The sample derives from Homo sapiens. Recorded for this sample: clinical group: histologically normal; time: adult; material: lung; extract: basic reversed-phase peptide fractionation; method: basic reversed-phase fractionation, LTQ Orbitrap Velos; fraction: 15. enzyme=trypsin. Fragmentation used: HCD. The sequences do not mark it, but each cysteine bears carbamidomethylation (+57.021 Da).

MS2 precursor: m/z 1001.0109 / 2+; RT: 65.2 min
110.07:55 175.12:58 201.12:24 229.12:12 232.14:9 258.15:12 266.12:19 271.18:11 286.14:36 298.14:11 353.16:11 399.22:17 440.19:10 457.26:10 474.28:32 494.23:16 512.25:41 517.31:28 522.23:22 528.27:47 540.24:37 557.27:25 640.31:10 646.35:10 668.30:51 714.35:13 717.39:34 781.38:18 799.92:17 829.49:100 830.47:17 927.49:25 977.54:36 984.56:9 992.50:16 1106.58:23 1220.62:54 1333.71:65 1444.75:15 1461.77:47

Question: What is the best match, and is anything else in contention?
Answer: DLSSHQLNEFLAQ(+0.98)TLQR
Conf.: fairly high
Alternative assignments: none

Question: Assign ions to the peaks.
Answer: 110.07 is H immonium | 175.12 is y1 | 201.12 is a2 | 229.12 is b2 | 266.12 is HQ internal | 298.14 is b3-H2O | 353.16 is SHQ internal | 440.19 is SSHQ internal | 512.25 is a5 | 517.31 is y4 | 522.23 is b5-H2O | 540.24 is b5 | 640.31 is a6 | 646.35 is y5 | 668.30 is b6 | 717.39 is y6 | 781.38 is b7 | 799.92 is y13++ | 830.47 is y7 | 977.54 is y8 | 992.50 is precursor-NH3++ | 1106.58 is y9 | 1220.62 is y10 | 1333.71 is y11 | 1444.75 is y12-NH3 | 1461.77 is y12

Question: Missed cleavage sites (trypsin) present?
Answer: There are none.

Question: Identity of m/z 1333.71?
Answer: mz=1333.71; ion=y11; description=the last 11 residues (LNEFLAQTLQR), charge 1+

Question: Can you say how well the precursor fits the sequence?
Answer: Using the theoretical m/z of 1001.0054, one obtains an error of +5.5 ppm.